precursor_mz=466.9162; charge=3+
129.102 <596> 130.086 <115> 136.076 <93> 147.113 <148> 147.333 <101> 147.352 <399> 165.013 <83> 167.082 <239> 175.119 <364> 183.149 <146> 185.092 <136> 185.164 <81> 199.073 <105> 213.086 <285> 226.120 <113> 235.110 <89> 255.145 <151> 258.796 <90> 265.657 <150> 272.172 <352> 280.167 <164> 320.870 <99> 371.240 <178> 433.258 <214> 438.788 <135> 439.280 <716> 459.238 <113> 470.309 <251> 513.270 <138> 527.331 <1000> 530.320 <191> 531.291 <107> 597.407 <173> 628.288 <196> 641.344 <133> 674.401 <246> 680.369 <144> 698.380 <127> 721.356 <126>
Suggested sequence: VLHT[Phospho]PPFGVVPR
Reliability: secure, 99%
Alternative assignments: none in contention
PTMs: phosphorylation on T4; Theoretical neutral mass: 1397.7221 Da; Precursor error: +3.4 ppm; Residues whose order the peaks leave open: V1-P5
Identified fragments: y1 +R 175.119, y2 +P 272.172, y3 +V 371.240, y4 +V 470.309, y5 +G 527.331, y6 +F 674.401, b5 628.288, y2-NH3 255.145, b4-H3PO4 433.258, b5-H3PO4++ 265.657, a2 185.164

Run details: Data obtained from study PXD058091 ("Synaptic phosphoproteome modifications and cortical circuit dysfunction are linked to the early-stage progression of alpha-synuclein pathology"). Sample organism: Mus musculus. Conditions of this sample: strain: C57; material: sensorimotor cortex homogenate; treatment: monomeric alpha-synuclein (control); time: 3 months post-injection; extract: phosphopeptide enrichment (PolyMAC). Protease for the digest: trypsin. Tandem mass spectra were obtained on Orbitrap Fusion Lumos by means of HCD fragmentation.